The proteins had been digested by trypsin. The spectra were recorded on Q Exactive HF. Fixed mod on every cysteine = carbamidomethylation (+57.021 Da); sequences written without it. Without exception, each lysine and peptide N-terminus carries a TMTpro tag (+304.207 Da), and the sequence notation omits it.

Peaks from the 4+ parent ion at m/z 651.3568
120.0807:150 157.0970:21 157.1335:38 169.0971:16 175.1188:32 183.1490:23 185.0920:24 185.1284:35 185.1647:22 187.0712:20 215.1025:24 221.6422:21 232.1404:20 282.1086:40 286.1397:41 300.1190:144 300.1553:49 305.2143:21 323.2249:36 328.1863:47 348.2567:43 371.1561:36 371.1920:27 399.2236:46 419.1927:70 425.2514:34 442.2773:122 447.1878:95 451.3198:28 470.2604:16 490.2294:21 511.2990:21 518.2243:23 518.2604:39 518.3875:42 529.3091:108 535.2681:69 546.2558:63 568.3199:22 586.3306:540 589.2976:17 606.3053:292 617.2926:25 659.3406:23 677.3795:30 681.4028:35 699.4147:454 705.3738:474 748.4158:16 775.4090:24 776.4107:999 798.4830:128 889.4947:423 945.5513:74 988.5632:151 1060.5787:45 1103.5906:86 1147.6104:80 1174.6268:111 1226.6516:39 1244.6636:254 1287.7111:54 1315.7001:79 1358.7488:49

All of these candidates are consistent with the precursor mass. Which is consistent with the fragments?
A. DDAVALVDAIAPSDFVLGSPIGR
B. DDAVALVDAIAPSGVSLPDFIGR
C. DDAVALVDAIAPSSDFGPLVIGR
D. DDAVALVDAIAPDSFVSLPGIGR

Candidate A: DDAVALVDAIAPSDFVLGSPIGR. b and y ions matched: 23 for A, 16 for B, 16 for C and 18 for D.

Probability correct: 99%
Peak annotations: 120.0807 F immonium; 157.0970 int PS-28; 157.1335 int AL-28; 169.0971 int AP; 175.1188 y1; 185.0920 int PS; 185.1284 int AL; 187.0712 int DA; 215.1025 int VD; 221.6422 y4(2+); 232.1404 y2; 282.1086 int PSD-18; 286.1397 int DAV; 300.1190 int PSD; 300.1553 int DAI; 305.2143 whole tag; 328.1863 int LVD; 371.1561 int APSD; 371.1920 int DAIA; 399.2236 int ALVD; 425.2514 y4-17; 442.2773 y4; 447.1878 int PSDF; 511.2990 y5-18; 529.3091 y5; 535.2681 b2; 546.2558 int PSDFV; 568.3199 y6-18; 586.3306 y6; 606.3053 b3; 659.3406 int PSDFVL; 677.3795 a4; 681.4028 y7-18; 699.4147 y7; 705.3738 b4; 748.4158 a5; 776.4107 b5; 798.4830 y8; 889.4947 b6; 945.5513 y9; 988.5632 b7; 1060.5787 y10; 1103.5906 b8; 1147.6104 y11; 1174.6268 b9; 1226.6516 y12-18; 1244.6636 y12; 1287.7111 b10; 1315.7001 y13; 1358.7488 b11